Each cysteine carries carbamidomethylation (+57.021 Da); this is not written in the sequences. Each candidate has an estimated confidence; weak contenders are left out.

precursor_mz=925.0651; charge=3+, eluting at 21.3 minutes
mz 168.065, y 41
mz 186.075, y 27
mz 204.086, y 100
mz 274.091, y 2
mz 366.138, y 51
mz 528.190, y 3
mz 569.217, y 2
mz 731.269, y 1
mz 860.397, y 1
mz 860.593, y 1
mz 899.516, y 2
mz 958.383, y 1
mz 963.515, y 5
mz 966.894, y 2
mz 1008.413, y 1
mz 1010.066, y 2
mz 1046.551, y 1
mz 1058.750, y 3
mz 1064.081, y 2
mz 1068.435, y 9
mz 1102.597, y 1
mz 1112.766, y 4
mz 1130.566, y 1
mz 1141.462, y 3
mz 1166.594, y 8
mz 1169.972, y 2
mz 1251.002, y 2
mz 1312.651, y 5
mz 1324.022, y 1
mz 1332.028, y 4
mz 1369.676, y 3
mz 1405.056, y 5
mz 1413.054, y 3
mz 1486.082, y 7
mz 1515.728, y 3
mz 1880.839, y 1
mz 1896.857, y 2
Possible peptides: no reliable match
Precursor neutral mass: 2772.173 Da

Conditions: Protein cleavage by trypsin. The spectra were recorded with HCD fragmentation.